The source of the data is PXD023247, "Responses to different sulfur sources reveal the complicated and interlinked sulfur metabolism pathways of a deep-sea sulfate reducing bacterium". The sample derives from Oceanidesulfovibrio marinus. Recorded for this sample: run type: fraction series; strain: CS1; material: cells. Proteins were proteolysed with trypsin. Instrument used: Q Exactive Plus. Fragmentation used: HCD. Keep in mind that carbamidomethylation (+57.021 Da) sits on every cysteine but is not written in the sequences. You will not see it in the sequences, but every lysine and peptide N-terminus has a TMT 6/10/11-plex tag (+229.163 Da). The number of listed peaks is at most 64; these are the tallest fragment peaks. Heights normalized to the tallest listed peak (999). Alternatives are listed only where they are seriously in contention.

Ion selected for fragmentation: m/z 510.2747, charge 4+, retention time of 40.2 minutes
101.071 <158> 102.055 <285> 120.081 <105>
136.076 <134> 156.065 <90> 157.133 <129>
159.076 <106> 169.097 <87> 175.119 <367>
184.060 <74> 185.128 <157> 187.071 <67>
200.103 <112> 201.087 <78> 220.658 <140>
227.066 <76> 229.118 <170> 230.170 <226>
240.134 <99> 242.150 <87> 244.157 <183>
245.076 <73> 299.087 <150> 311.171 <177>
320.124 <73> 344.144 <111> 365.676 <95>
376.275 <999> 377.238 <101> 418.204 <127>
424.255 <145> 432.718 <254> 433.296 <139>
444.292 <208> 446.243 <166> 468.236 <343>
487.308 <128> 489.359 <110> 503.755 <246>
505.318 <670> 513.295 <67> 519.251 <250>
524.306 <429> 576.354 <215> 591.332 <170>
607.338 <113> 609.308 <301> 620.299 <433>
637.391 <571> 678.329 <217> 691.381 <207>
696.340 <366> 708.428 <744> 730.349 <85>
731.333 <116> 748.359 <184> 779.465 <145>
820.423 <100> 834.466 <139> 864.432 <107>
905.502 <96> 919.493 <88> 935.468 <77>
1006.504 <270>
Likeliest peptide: ESYSPAAAIVEDAEK
Certainty: near certain
PTMs: only the fixed ones
Molecular formula: C84[13C]8H146N18[15N]2O31
Monoisotopic mass: 2037.0672 Da
Error: +1.2 ppm
Backbone bonds with an ion: 12 of 14
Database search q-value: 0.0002
Source protein: Universal stress protein (DQK91_02470, A0A6P1ZNJ7)
Organism: Oceanidesulfovibrio marinus
Measured neutral mass: 2037.070 Da
Peak assignments: 376.275 y1, 505.318 y2, 696.340 b4, 609.308 b3, 102.055 immonium E, 1006.504 b8, 230.170 intact tag, 678.329 b4-H2O, 576.354 y3, 691.381 y4, 244.157 y2-H2O++, 311.171 int(PAAA), 446.243 b2, 424.255 int(PAAAI), 136.076 immonium Y, 487.308 y2-H2O, 344.144 int(VED), 864.432 b6, 820.423 y5, 240.134 int(PAA), 919.493 y6, 935.468 b7
Likely interfering peptide: FFLAAQTTQDR (3+, m/z 509.61): 175.119 y1, 418.204 y3, 519.251 y4, 524.306 b2, 620.299 y5, 637.391 b3, 708.428 b4, 748.359 y6, 779.465 b5